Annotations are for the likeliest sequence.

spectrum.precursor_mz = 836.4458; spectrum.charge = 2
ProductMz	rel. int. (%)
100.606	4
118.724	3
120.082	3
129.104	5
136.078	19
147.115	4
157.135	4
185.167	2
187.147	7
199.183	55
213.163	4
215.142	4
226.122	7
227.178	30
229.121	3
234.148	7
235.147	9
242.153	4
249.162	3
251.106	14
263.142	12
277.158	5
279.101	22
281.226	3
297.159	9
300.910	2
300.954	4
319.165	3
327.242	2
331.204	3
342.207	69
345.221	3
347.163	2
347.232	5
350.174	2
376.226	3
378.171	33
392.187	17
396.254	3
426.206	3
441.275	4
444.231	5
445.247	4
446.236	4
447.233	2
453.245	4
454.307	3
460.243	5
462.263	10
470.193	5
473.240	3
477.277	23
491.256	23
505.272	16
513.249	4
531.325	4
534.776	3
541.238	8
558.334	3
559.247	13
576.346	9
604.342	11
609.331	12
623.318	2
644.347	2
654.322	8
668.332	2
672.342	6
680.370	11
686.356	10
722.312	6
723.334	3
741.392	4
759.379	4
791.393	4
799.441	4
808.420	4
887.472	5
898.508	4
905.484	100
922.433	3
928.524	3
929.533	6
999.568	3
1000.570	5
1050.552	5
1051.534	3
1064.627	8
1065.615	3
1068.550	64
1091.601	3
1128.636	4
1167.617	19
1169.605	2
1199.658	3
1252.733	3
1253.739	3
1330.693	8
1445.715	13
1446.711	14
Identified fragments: 147.115 y1, 234.148 y2, 347.232 y3, 462.263 y4, 609.331 y5, 680.370 y6, 905.484 y8, 453.245 y8^2+, 1068.550 y9, 534.776 y9^2+, 1167.617 y10, 1330.693 y11, 1445.715 y12, 227.178 b2, 342.207 b3, 505.272 b4, 604.342 b5, 129.104 y1-18, 887.472 y8-18, 199.183 a2, 477.277 a4, 576.346 a5, 226.122 PQ internal, 229.121 LD internal, 235.147 YV-28 internal, 251.106 DY-28 internal, 263.142 YV internal, 279.101 DY internal, 297.159 PQA internal, 378.171 DYV internal, 392.187 LDY internal, 426.206 YVY internal, 444.231 PQAF internal, 491.256 LDYV internal, 541.238 DYVY internal, 672.342 PQAFDL internal, 120.082 imm. F, 136.078 imm. Y, 1446.711 y12 isotope
Top candidate: LLDYVYPQAFDLSK - 0.99
PTMs: none
Molecular formula: C80H118N16O23
Error: +12.8 ppm
Matched intensity: 74%
Bond coverage: 11 of 13
Protein's organism: Leuconostoc gelidum
Measured neutral mass: 1670.877 Da
Stretches of unproven order: P7-Q8

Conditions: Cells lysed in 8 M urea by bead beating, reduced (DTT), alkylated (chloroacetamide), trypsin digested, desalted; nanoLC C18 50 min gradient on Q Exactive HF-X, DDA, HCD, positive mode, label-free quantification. Sample conditions: material: bacterial cells; medium: meat simulation medium; time: exponential growth phase. Digestion was done with trypsin. The mass spectrometer used was Q Exactive HF-X, with HCD as the fragmentation method.